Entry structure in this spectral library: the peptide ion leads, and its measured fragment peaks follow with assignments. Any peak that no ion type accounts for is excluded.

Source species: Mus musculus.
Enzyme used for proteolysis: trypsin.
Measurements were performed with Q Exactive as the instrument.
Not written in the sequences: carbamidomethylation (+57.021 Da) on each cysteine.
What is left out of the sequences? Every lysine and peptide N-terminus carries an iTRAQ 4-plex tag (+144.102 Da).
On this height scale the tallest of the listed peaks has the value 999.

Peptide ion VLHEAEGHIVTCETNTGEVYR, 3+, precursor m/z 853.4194
110.071 999 Imm-H
136.076 171 Imm-Y
145.108 400 tag ion
158.092 108 y(1)-NH3+
167.093 303 internal GH-CO
175.119 462 y(1)+
195.088 90 internal GH
223.156 94 internal LH-CO
244.177 143 b(1)+
251.150 129 internal LH
267.108 96 internal HE
312.184 111 b(4)++
321.155 93 y(2)-NH3+
338.182 92 y(2)+
357.261 269 b(2)+
437.251 132 y(3)+
440.735 179 b(7)++
466.326 177 a(3)+
494.321 251 b(3)+
509.266 580 b(8)++
623.313 111 y(5)+
623.364 407 b(4)+
694.401 218 b(5)+
724.363 146 y(6)+
823.443 359 b(6)+
838.406 166 y(7)+
880.465 675 b(7)+
939.453 240 y(8)+
989.530 117 a(8)+
1017.519 155 b(8)+
1068.493 153 y(9)+
1228.527 230 y(10)+
1329.573 434 y(11)+
1428.641 385 y(12)+
1541.721 89 y(13)+
Reliability: 99%

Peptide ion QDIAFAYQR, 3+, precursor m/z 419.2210
120.081 881 Imm-F
136.076 435 Imm-Y
145.108 190 tag ion
158.092 98 y(1)-NH3+
175.119 639 y(1)+
191.118 85 internal AF-CO
219.113 48 internal AF
273.167 116 b(1)+
286.151 174 y(2)-NH3+
292.129 90 internal YQ
303.177 146 y(2)+
388.195 999 b(2)+
449.214 65 y(3)-NH3+
466.241 308 y(3)+
473.284 86 a(3)+
501.279 377 b(3)+
537.278 390 y(4)+
572.316 237 b(4)+
684.347 202 y(5)+
Reliability: 99%

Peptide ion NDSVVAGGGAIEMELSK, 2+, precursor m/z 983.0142
145.109 674 tag ion
243.109 270 internal AGGG
291.215 948 y(1)+
374.180 598 b(2)+
378.248 847 y(2)+
433.216 269 a(3)+
443.201 609 b(3)-H2O+
461.210 999 b(3)+
491.331 523 y(3)+
532.283 537 a(4)+
542.268 780 b(4)-H2O+
560.280 716 b(4)+
659.350 456 b(5)+
751.416 236 y(5)+
880.450 229 y(6)+
Reliability: 99%

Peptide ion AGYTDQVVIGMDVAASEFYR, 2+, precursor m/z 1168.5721
120.081 46 Imm-F
136.076 70 Imm-Y
145.109 124 tag ion
158.093 52 y(1)-NH3+
175.119 229 y(1)+
188.151 131 a(1)+
216.146 176 b(1)+
217.082 46 internal TD
244.093 38 internal DQ
273.168 161 b(2)+
283.144 53 internal FY-CO
304.096 66 internal GMD
311.139 30 internal FY
321.156 107 y(2)-NH3+
338.182 56 y(2)+
343.161 41 internal DQV
345.140 45 internal TDQ
364.151 41 internal SEF
403.165 38 internal GMDV
408.237 621 a(3)+
417.180 79 internal IGMD
436.232 422 b(3)+
444.209 31 internal TDQV
468.224 71 y(3)-NH3+
485.251 190 y(3)+
509.284 33 a(4)+
519.269 208 b(4)-H2O+
537.279 111 b(4)+
614.297 39 y(4)+
634.297 107 b(5)-H2O+
652.307 999 b(5)+
701.326 68 y(5)+
752.371 167 a(6)+
762.356 65 b(6)-H2O+
772.363 76 y(6)+
780.365 853 b(6)+
843.401 92 y(7)+
851.439 103 a(7)+
861.423 37 b(7)-H2O+
879.434 388 b(7)+
942.469 500 y(8)+
978.503 165 b(8)+
1040.472 29 y(9)-NH3+
1057.496 66 y(9)+
1188.536 42 y(10)+
1245.558 259 y(11)+
1358.642 161 y(12)+
1457.710 160 y(13)+
1556.781 51 y(14)+
1667.818 35 y(15)-NH3+
1684.841 36 y(15)+
Reliability: 99%

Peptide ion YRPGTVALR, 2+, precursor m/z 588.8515
112.087 96 Imm-R-NH3
136.076 55 Imm-Y
145.109 277 tag ion
158.092 159 y(1)-NH3+
175.119 911 y(1)+
256.129 61 internal PGT
271.176 95 y(2)-NH3+
308.173 117 b(1)+
342.213 53 y(3)-NH3+
360.201 55 b(5)++
409.735 131 b(6)++
426.234 75 internal PGTVA
435.269 56 y(8)++
436.278 60 a(2)+
445.254 238 b(7)++
447.247 198 b(2)-NH3+
464.274 246 b(2)+
579.845 65 parent-H2O++
580.339 880 parent-NH3++
616.379 54 y(6)+
696.405 101 y(7)-NH3+
701.385 61 b(5)-H2O+
702.368 85 b(5)-NH3+
713.431 999 y(7)+
790.470 134 a(6)+
801.437 78 b(6)-NH3+
818.466 115 b(6)+
852.506 126 y(8)-NH3+
861.506 251 a(7)+
872.476 100 b(7)-NH3+
889.502 286 b(7)+
974.591 416 a(8)+
1002.586 115 b(8)+
Reliability: 99%

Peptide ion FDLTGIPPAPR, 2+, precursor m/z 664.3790
120.081 315 Imm-F
145.109 999 tag ion
158.092 170 y(1)-NH3+
175.119 699 y(1)+
255.145 248 y(2)-NH3+
266.149 156 internal PPA
272.172 221 y(2)+
292.177 254 b(1)+
407.207 556 b(2)+
492.293 136 a(3)+
520.288 595 b(3)+
537.314 853 y(5)+
603.326 135 b(4)-H2O+
660.347 153 b(5)-H2O+
678.359 409 b(5)+
707.420 337 y(7)+
808.468 405 y(8)+
921.551 314 y(9)+
1036.579 382 y(10)+
Reliability: 99%